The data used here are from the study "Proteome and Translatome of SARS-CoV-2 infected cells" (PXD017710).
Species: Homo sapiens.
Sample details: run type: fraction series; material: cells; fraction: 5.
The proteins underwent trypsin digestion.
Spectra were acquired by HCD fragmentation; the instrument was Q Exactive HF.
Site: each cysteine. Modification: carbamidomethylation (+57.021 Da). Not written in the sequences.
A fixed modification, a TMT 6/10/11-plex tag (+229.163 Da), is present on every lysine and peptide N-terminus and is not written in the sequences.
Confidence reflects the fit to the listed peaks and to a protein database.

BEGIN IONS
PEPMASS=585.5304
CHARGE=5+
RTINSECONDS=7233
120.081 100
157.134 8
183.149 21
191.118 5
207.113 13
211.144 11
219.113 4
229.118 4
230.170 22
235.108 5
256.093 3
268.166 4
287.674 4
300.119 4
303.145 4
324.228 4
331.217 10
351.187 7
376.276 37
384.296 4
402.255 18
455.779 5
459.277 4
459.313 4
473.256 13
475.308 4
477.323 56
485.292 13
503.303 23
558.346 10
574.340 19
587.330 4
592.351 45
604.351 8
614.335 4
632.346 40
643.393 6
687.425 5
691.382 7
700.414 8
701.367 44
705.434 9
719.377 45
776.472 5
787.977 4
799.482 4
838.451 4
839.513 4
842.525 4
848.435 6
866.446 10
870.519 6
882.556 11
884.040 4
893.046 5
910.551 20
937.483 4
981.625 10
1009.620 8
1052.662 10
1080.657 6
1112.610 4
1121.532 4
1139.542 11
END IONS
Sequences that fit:
- TATESFASDPILYRPVAVALDTK (99%)
Calculated mass: 2922.6108 Da | Precursor mass error: +1.6 ppm | Backbone bonds with an ion: 14 of 22 | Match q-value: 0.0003 | From protein: Pyruvate kinase PKM (PKM, P14618) | Taxon: Homo sapiens | Measured neutral mass: 2922.616 Da
Fragment matches:
F immonium 120.08
internal PI-CO 183.15
internal FA-CO 191.12
internal SF-CO 207.11
internal PI 211.14
internal FA 219.11
internal LD 229.12
intact tag 230.17
internal SF 235.11
internal PVA 268.17
y3-H2O(2+) 287.67
internal SDP 300.12
internal PIL 324.23
b1 331.22
y1 376.28
b2 402.26
y2-H2O 459.31
a3 475.31
y2 477.32
b3-H2O 485.29
b3 503.30
y3-H2O 574.34
y3 592.35
a4 604.35
b4-H2O 614.34
b4 632.35
internal PILYR 643.39
y4-H2O 687.43
a5 691.38
b5-H2O 701.37
y4 705.43
b5 719.38
y5 776.47
y12(2+) 787.98
a6 838.45
b6-H2O 848.44
b6 866.45
y14-H2O(2+) 884.04
y14(2+) 893.05
b7 937.48
b9-H2O 1121.53
b9 1139.54